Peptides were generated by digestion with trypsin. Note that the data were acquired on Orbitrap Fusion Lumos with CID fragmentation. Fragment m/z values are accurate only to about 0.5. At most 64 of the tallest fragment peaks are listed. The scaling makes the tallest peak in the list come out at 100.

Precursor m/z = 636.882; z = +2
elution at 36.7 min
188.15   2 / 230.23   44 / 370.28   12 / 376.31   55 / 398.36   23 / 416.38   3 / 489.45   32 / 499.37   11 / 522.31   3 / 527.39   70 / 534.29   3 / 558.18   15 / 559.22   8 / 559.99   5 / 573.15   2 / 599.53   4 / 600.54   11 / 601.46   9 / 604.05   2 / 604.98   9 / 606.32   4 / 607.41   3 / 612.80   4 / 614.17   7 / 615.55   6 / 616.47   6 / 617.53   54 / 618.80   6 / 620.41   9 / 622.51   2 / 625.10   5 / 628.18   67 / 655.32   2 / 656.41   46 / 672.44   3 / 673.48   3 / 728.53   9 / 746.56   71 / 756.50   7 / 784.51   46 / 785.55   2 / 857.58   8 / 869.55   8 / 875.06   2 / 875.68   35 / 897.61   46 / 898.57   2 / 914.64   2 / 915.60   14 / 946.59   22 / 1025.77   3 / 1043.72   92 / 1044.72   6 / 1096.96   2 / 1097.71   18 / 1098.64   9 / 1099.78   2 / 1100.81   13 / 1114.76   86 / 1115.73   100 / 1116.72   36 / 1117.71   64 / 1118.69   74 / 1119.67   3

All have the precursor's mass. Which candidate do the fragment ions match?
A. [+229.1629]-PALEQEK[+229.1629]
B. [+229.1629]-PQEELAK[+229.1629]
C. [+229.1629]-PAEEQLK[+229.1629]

[+229.1629]-PAEEQLK[+229.1629], choice C. b and y ions matched: 5 for A, 4 for B and 11 for C.

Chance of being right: 99%
Assigned peaks: 370.28 is a2; 376.31 is y1; 398.36 is b2; 489.45 is y2; 499.37 is a3; 527.39 is b3; 599.53 is y3-H2O; 600.54 is y3-NH3; 617.53 is y3; 628.18 is p-H2O(2+); 656.41 is b4; 728.53 is y4-H2O; 746.56 is y4; 756.50 is a5; 784.51 is b5; 785.55 is b5 13C; 857.58 is y5-H2O; 869.55 is a6; 875.68 is y5; 897.61 is b6; 898.57 is b6 13C; 946.59 is y6